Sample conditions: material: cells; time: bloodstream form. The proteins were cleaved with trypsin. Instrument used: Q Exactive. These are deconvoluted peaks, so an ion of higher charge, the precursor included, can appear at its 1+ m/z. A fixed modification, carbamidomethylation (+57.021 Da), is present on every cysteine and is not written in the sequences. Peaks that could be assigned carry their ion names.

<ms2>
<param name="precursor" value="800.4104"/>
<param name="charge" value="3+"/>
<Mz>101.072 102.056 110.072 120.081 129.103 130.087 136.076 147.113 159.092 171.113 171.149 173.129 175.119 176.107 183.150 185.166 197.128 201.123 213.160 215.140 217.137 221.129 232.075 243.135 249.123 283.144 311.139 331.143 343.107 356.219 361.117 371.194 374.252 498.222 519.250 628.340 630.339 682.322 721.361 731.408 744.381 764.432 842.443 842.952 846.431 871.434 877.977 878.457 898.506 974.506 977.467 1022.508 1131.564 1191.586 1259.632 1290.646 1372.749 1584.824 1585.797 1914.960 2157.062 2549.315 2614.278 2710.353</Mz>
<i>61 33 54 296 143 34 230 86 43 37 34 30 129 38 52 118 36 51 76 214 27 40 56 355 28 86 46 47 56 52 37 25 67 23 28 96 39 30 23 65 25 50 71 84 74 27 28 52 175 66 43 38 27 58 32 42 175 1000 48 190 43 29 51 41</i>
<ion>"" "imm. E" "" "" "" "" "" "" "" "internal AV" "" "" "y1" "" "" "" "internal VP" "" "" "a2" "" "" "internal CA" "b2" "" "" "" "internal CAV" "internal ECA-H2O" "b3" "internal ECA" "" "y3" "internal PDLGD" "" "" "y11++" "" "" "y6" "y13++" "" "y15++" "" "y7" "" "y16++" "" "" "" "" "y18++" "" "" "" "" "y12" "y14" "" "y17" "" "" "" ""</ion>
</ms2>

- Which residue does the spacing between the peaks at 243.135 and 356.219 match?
  Measured gap 113.084 versus residue mass 113.084: a match to leucine or isoleucine (L/I).

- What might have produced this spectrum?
  IELECAVPDLGDLKDLEDAKR (prob. 99%)

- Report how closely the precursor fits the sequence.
  m/z calculated: 800.4089. Resulting error: +1.8 ppm.

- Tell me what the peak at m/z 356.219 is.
  What appears at m/z 356.219 is b3, namely the first 3 residues (IEL), charge 1+.

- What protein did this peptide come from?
  Uncharacterized protein (Tb10.61.3130, Q388M0), residues 432 to 452.